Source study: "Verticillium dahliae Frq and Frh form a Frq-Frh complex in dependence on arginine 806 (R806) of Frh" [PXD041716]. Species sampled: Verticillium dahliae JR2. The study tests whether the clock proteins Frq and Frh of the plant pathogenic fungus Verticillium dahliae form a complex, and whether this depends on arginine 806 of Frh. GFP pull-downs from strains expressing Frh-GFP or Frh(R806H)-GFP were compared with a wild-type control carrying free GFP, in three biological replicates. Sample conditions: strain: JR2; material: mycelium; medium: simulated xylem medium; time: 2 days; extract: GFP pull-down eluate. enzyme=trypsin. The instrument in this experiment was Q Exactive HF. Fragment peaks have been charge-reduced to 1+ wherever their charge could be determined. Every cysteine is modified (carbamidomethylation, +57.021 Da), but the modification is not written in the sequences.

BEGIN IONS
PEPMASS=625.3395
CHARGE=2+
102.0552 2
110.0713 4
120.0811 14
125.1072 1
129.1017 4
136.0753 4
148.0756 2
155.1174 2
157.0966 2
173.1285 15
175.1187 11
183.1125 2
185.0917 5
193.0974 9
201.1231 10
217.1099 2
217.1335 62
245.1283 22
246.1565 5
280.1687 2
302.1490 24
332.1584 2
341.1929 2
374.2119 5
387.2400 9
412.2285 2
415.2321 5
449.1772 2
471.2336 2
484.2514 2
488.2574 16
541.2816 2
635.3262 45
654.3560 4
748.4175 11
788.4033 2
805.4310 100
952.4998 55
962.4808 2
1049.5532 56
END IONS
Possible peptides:
1. LSPFGLFNQAR 99%
Modifications: none
Precursor mass error: +2.4 ppm
Share of listed intensity explained: 88%
Backbone bonds with an ion: 8 of 10
Order not shown by the fragments: L1-S2, G5-L6
Matched peaks:
m/z 120.0811: imm(F)
m/z 157.0966: int(SP-CO)
m/z 173.1285: a2
m/z 175.1187: y1
m/z 183.1125: b2-H2O
m/z 185.0917: int(SP)
m/z 201.1231: b2
m/z 217.1335: int(PF-CO)
m/z 245.1283: int(PF)
m/z 246.1565: y2
m/z 280.1687: b3-H2O
m/z 302.1490: int(PFG)
m/z 332.1584: int(SPF)
m/z 374.2119: y3
m/z 415.2321: int(PFGL)
m/z 471.2336: y4-NH3
m/z 484.2514: b5-H2O
m/z 488.2574: y4
m/z 635.3262: y5
m/z 788.4033: y7-NH3
m/z 805.4310: y7
m/z 952.4998: y8
m/z 1049.5532: y9